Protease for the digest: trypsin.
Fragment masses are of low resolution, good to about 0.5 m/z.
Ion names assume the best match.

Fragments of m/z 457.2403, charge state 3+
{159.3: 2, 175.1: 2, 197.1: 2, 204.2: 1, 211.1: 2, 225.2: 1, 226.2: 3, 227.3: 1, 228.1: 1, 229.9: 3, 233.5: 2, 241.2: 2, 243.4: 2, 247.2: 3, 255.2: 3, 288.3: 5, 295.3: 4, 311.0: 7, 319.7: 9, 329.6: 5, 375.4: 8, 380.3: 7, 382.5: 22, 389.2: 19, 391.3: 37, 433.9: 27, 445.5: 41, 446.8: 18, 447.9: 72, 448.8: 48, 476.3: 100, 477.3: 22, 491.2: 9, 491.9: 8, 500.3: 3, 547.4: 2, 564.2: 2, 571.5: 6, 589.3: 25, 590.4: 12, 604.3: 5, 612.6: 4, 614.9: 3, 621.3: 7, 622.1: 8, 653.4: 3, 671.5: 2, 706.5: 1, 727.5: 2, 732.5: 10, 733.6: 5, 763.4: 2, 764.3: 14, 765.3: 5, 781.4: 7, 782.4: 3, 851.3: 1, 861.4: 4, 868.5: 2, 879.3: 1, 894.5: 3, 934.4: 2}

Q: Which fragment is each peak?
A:
288.3: y2 +LR
389.2: y3 +T
476.3: y4 +S
589.3: y5 +I
295.3: y5^2
732.5: y6 +E[Methyl]
861.4: y7 +E
564.2: y9^2 +HE
380.3: b3 +KNH
319.7: b5^2 +EE
781.4: b6 +E[Methyl]
391.3: b6^2
894.5: b7 +I
447.9: b7^2
226.2: b2-NH3
764.3: b6-NH3
382.5: b6-H2O^2
491.2: b8^2 or b4-H2O
477.3: y4+i
590.4: y5+i
733.6: y6+i
765.3: b6-NH3+i
782.4: b6+i

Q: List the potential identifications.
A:
1) KNHEEE[Methyl]ISTLR (probable)

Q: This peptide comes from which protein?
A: Keratin, type I cytoskeletal 19 (KRT19, P08727), residues 216 to 226.

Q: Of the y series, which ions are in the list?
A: y2, y3, y4, y5, y6, y7 and y9.

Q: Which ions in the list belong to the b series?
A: b3, b5, b6 and b7.